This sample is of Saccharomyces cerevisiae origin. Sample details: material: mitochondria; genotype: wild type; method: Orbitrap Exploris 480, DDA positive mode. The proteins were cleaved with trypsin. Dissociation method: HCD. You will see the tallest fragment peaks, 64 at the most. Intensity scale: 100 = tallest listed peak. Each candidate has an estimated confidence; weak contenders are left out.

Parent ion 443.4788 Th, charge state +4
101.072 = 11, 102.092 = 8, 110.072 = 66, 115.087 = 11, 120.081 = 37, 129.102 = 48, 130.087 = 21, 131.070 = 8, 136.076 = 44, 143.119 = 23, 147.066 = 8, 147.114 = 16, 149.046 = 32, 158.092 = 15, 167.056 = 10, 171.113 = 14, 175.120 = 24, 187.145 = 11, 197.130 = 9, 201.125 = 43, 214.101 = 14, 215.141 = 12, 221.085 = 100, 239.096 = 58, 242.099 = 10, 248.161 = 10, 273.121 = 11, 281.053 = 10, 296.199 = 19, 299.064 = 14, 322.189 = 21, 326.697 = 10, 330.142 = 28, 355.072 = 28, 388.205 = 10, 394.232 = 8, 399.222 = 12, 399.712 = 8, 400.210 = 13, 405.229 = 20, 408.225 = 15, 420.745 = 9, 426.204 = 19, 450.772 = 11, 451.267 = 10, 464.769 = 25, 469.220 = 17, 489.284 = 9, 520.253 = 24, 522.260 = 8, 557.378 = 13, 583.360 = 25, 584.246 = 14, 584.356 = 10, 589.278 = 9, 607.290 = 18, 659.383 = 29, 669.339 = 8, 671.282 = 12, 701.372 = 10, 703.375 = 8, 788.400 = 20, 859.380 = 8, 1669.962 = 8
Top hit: KATIHTYLATSDM(+15.99)FR
How sure: firm, 99%
Mods: oxidation on M13
Precursor mass error: +5.1 ppm
Explained intensity: 31%
Protein: 2-isopropylmalate synthase (LEU4, P06208)
Residues: 150-164
Taxon: Saccharomyces cerevisiae
Observed mass: 1769.886 Da
Residues whose order the peaks leave open: K1-T6, A9-T10
Interpreted peaks: 110.072 (H immonium); 120.081 (F immonium); 136.076 (Y immonium); 158.092 (y1-17); 175.120 (y1); 322.189 (y2); 326.697 (b6^2+); 399.222 (b7-18^2+); 399.712 (b7-17^2+); 405.229 (y3-64); 408.225 (b7^2+); 464.769 (b8^2+); 469.220 (y3); 520.253 (y4-64); 584.246 (y4); 607.290 (y5-64); 671.282 (y5)